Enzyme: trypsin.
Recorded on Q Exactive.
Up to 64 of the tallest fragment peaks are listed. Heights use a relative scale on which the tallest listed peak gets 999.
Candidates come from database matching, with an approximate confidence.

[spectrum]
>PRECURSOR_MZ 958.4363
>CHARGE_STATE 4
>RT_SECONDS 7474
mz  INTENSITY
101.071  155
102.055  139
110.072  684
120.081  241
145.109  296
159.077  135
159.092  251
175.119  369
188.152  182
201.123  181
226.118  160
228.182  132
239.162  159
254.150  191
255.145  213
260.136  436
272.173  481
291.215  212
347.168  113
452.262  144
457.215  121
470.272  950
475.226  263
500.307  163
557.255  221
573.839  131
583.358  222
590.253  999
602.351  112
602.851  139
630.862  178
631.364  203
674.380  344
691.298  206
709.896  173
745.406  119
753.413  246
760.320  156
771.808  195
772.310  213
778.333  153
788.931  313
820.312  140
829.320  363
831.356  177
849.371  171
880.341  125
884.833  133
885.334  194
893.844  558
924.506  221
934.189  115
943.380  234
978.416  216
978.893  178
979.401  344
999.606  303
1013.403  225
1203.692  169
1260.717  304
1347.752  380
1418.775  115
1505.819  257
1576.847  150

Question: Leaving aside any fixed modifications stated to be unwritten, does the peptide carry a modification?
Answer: Yes: an iTRAQ 4-plex tag on the N-terminus, phosphorylation on S10 and an iTRAQ 4-plex tag on K29.

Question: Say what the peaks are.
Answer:
ion	m/z
y1	175.119
y2	272.173
y4	470.272
y5	583.358
y8	999.606
y8++	500.307
y9++	573.839
y10	1203.692
y10++	602.351
y11	1260.717
y11++	630.862
y12	1347.752
y12++	674.380
y13	1418.775
y13++	709.896
y14	1505.819
y14++	753.413
y15	1576.847
y15++	788.931
y18++	924.506
b1	260.136
b2	347.168
b3	475.226
b4	590.253
b5	691.298
b6	778.333
b7	849.371
b8	978.416
y2-NH3	255.145
y4-H2O	452.262
b3-H2O	457.215
b6-H2O	760.320
b7-H2O	831.356
b13-H3PO4++	771.808
b14-H3PO4++	829.320
b15-H3PO4++	893.844
b16-H3PO4++	943.380
b17-H3PO4++	978.893
internal-SA	159.077
internal-SL	201.123
immonium Q	101.071
immonium E	102.055
immonium H	110.072
immonium F	120.081
whole tag	145.109
y10++ M+1	602.851
y11++ M+1	631.364
b13-H3PO4++ M+1	772.310
b17-H3PO4++ M+1	979.401

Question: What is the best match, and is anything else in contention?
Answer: [iTRAQ4plex]-DSQDTSAEQS[Phospho]DHDDEVASLASASGGFGSK[iTRAQ4plex]IPTPR (0.99)

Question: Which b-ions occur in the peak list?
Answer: b1, b2, b3, b4, b5, b6, b7 and b8.

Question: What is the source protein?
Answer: Enhancer of mRNA-decapping protein 4 (Edc4, Q3UJB9), residues 875 to 908.

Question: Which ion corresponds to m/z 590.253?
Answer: That's b4 at m/z 590.253, in other words the first 4 residues (DSQD), charge 1+.

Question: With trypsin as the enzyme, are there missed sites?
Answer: 1 found, after K29.